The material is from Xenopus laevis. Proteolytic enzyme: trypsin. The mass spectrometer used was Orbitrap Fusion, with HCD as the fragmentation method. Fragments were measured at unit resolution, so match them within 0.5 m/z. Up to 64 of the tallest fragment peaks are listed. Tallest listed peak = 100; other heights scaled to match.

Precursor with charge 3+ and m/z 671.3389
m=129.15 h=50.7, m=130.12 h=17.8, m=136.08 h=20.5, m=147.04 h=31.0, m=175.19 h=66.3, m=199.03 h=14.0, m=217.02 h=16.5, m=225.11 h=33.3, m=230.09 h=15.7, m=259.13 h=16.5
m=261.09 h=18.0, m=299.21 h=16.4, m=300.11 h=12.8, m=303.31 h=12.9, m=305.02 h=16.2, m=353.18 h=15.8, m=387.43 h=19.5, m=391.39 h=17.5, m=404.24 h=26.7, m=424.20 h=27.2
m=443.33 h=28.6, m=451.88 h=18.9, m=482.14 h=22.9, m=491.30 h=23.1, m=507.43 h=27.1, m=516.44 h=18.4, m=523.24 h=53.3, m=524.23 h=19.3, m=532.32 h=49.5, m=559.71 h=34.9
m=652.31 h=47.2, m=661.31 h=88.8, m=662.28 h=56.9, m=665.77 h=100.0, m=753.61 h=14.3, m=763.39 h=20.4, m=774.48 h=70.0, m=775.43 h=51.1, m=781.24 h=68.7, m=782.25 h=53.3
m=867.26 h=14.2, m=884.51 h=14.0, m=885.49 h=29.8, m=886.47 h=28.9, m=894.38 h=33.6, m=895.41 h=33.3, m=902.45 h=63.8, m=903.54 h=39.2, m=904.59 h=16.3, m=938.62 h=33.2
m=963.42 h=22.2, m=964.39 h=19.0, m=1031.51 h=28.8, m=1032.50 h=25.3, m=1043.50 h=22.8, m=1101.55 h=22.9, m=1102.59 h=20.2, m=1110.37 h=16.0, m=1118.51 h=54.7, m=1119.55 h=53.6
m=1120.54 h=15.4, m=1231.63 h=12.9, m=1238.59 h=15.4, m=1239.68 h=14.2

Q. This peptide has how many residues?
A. 17 amino acid residues.

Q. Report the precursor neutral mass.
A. Neutral mass: 2010.995 Da; formula: (m/z − 1.00728) × 3.

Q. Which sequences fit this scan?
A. HSQAVEELSEQLEQTKR
How sure: very high

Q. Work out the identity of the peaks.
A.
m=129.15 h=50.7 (?), m=130.12 h=17.8 (?), m=136.08 h=20.5 (?), m=147.04 h=31.0 (?), m=175.19 h=66.3 (y1), m=199.03 h=14.0 (?), m=217.02 h=16.5 (?), m=225.11 h=33.3 (b2), m=230.09 h=15.7 (?), m=259.13 h=16.5 (?)
m=261.09 h=18.0 (?), m=299.21 h=16.4 (?), m=300.11 h=12.8 (?), m=303.31 h=12.9 (y2), m=305.02 h=16.2 (?), m=353.18 h=15.8 (b3), m=387.43 h=19.5 (?), m=391.39 h=17.5 (b7(2+)), m=404.24 h=26.7 (y3), m=424.20 h=27.2 (b4)
m=443.33 h=28.6 (?), m=451.88 h=18.9 (y7(2+)), m=482.14 h=22.9 (?), m=491.30 h=23.1 (b9(2+)), m=507.43 h=27.1 (y8-H2O(2+)), m=516.44 h=18.4 (y8(2+)), m=523.24 h=53.3 (b5), m=524.23 h=19.3 (b5 isotope), m=532.32 h=49.5 (y4), m=559.71 h=34.9 (y9(2+))
m=652.31 h=47.2 (b6), m=661.31 h=88.8 (y5), m=662.28 h=56.9 (?), m=665.77 h=100.0 (?), m=753.61 h=14.3 (?), m=763.39 h=20.4 (b7-H2O), m=774.48 h=70.0 (y6), m=775.43 h=51.1 (?), m=781.24 h=68.7 (b7), m=782.25 h=53.3 (?)
m=867.26 h=14.2 (?), m=884.51 h=14.0 (y7-H2O), m=885.49 h=29.8 (y7-NH3 or y15-H2O(2+)), m=886.47 h=28.9 (?), m=894.38 h=33.6 (b8 or y15(2+)), m=895.41 h=33.3 (?), m=902.45 h=63.8 (y7), m=903.54 h=39.2 (y7 isotope), m=904.59 h=16.3 (?), m=938.62 h=33.2 (?)
m=963.42 h=22.2 (b9-H2O), m=964.39 h=19.0 (?), m=1031.51 h=28.8 (y8), m=1032.50 h=25.3 (?), m=1043.50 h=22.8 (?), m=1101.55 h=22.9 (y9-NH3), m=1102.59 h=20.2 (y9-NH3 isotope), m=1110.37 h=16.0 (b10), m=1118.51 h=54.7 (y9), m=1119.55 h=53.6 (?)
m=1120.54 h=15.4 (?), m=1231.63 h=12.9 (y10), m=1238.59 h=15.4 (b11), m=1239.68 h=14.2 (b11 isotope)

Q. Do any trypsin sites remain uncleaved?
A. Yes; the enzyme missed 1, after K16.

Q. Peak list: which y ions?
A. y1, y2, y3, y4, y5, y6, y7, y8, y9 and y10.